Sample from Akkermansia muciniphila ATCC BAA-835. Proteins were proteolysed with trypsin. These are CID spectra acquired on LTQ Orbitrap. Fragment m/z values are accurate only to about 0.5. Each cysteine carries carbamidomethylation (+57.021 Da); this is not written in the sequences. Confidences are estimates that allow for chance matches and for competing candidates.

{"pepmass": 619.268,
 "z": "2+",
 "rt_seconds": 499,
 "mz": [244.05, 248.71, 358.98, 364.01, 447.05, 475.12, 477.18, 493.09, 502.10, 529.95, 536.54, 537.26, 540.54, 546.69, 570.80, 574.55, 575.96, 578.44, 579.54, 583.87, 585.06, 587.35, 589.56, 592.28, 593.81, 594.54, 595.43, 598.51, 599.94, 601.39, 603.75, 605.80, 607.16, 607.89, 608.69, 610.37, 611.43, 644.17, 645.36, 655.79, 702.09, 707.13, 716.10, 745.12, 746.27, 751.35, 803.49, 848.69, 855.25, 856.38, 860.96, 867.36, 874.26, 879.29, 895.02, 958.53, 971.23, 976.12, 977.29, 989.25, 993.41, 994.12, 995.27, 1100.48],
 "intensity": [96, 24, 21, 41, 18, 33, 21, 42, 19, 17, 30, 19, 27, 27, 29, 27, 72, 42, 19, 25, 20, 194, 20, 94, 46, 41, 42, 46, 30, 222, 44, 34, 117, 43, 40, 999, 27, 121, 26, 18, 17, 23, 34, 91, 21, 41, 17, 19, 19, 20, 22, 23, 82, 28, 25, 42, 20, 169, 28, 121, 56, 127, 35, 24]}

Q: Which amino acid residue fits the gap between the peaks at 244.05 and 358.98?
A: The two peaks differ by 114.93; this matches aspartate (D), residue mass 115.03.

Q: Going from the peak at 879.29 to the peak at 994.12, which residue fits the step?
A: The two peaks differ by 114.83; this matches aspartate (D), residue mass 115.03.

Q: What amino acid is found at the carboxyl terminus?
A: K (lysine).

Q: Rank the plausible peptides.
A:
- M(ox)TDETPSTDPK: secure, 99%

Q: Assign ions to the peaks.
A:
244.05  y2
358.98  y3
644.17  y6
745.12  y7
874.26  y8
989.25  y9
364.01  b3
493.09  b4
879.29  b8
994.12  b9
475.12  b4-H2O
575.96  b5-H2O
976.12  b9-H2O
610.37  precursor-H2O^2+
645.36  y6 M+1
746.27  y7 M+1
977.29  b9-H2O M+1
995.27  b9 M+1

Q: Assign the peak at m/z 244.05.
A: m/z 244.05 is y2: the last 2 residues (PK), charge 1+.

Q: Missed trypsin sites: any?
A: Zero.

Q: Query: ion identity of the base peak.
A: That's precursor-H2O^2+ at m/z 610.37, in other words the whole peptide after loss of water.